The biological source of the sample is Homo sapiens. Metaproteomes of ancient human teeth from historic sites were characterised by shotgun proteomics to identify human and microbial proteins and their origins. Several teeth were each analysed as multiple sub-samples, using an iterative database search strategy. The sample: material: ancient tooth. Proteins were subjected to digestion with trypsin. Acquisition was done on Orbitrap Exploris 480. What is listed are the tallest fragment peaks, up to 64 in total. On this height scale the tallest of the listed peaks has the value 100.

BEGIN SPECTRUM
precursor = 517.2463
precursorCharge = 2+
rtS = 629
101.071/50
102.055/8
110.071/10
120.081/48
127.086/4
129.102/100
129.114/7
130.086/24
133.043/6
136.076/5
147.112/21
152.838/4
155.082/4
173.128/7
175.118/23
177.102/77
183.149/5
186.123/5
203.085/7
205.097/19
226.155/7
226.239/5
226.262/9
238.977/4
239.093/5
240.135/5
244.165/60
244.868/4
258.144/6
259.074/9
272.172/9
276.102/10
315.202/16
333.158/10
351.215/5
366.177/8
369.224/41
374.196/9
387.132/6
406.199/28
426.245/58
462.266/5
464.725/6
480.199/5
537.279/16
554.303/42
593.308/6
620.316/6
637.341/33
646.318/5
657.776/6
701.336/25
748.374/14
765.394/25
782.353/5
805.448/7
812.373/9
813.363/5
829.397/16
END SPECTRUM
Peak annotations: 101.071 (immonium Q); 120.081 (immonium F); 127.086 (GP-CO internal); 129.114 (immonium R); 155.082 (GP internal); 175.118 (y1+); 177.102 (a2+); 205.097 (b2+); 272.172 (y2+); 276.102 (QM[Oxidation] internal); 333.158 (b3+); 351.215 (y3-H2O+); 369.224 (y3+); 426.245 (y4+); 537.279 (y5-NH3+); 554.303 (y5+); 637.341 (y6-CH4SO+); 701.336 (y6+); 765.394 (y7-CH4SO+); 812.373 (y7-NH3+); 829.397 (y7+)
Likeliest peptide: GFQM[Oxidation]QGPPR
P(correct): 99%
Modifications: oxidation on M4 | Precursor error: -3.0 ppm | Intensity explained: 54% | Backbone bonds with an ion: 7 of 8 | Source protein: Matrix metalloproteinase-20 (MMP20, O60882) | Protein positions: 372-380 | Measured neutral mass: 1032.478 Da